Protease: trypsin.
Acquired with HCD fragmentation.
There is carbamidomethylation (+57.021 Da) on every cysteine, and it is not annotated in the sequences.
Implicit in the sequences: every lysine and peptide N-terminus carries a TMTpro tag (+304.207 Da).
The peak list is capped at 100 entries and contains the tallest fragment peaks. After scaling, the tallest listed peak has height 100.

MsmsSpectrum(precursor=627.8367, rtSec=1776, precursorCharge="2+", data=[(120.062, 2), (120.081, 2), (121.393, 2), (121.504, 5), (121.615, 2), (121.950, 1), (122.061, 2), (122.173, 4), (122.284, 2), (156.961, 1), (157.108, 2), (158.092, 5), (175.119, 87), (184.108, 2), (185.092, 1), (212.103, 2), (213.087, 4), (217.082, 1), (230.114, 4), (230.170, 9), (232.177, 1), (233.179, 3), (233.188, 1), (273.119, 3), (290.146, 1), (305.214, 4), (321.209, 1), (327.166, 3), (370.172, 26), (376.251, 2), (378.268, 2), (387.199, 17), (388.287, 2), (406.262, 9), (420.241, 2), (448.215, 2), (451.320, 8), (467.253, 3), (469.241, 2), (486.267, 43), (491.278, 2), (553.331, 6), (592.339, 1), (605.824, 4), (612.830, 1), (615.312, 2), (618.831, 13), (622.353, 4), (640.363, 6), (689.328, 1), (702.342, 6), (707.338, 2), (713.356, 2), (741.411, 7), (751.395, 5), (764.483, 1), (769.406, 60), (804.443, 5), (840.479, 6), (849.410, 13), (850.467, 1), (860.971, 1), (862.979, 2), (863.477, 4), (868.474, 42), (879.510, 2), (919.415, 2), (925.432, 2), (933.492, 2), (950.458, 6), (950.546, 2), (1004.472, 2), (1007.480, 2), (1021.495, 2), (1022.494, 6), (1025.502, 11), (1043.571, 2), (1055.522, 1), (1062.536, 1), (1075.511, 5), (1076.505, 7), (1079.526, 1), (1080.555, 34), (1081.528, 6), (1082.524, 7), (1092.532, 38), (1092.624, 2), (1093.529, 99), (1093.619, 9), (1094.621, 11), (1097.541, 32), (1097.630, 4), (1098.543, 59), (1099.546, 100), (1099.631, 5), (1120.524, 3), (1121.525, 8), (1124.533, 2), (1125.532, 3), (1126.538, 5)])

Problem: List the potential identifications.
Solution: TFSEVPDR
Probability: 99%
Next best: none

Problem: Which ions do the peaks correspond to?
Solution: immonium F = 120.08, y1-H2O = 157.11, y1-NH3 = 158.09, y1 = 175.12, int PD-CO = 185.09, int PD = 213.09, int SE = 217.08, y2-NH3 = 273.12, y2 = 290.15, cleaved tag = 305.21, y3-NH3 = 370.17, a1 = 378.27, y3 = 387.20, b1 = 406.26, y4-NH3 = 469.24, y4 = 486.27, b2 = 553.33, y5 = 615.31, precursor-H2O^2 = 618.83, b3-H2O = 622.35, b3 = 640.36, y6 = 702.34, a4 = 741.41, b4-H2O = 751.40, b4 = 769.41, a5 = 840.48, y7 = 849.41, b5-H2O = 850.47, b5 = 868.47, b7-H2O = 1062.54, b7 = 1080.56